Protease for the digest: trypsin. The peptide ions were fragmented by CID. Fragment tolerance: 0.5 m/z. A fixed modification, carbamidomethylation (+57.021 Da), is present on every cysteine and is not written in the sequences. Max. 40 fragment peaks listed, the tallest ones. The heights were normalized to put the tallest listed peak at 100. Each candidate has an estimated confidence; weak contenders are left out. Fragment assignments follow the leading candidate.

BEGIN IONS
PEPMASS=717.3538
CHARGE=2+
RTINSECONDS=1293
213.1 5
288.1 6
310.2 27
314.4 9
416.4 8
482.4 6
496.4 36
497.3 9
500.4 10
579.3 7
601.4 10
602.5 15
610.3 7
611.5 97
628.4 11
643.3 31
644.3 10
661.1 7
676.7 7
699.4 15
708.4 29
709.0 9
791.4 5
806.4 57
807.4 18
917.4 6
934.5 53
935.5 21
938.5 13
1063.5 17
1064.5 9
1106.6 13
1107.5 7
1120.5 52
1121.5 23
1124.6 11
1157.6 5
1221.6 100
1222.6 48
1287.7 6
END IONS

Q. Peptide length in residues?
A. 12 residues in total.

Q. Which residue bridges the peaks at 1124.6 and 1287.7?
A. The difference is 163.1, which corresponds to tyrosine (Y), residue mass 163.1.

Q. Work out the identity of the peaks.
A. 1221.6 [y10], 611.5 [y10^2], 806.4 [y6], 934.5 [y7], 1120.5 [y9], 1222.6 [y10 iso1], 496.4 [y4], 643.3 [y5], 708.4 [precursor-H2O^2], 310.2 [y2], 1121.5 [y9 iso1], 935.5 [y7 iso1], 807.4 [y6 iso1], 1063.5 [y8], 602.5 [y10-H2O^2], 938.5 [b8], 1106.6 [b10-H2O], 628.4 [b6], 1124.6 [b10], 500.4 [b5], 644.3 [y5 iso1], 1064.5 [y8 iso1], 497.3 [y4 iso1], 314.4 [b3], 610.3 [b6-H2O], 661.1 [y11^2], 1287.7 [b11], 482.4 [b5-H2O], 917.4 [y7-NH3], 213.1 [b2], 791.4 [b7]

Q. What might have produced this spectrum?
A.
#1 IVTGEQYM(+15.99)SVYK, 0.99

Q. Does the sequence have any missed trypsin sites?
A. None.

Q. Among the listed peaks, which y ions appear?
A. y2, y4, y5, y6, y7, y8, y9, y10 and y11.

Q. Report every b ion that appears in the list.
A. b2, b3, b5, b6, b7, b8, b10 and b11.

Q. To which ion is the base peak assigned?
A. m/z 1221.6 represents y10, namely the last 10 residues (TGEQYMSVYK), charge 1+.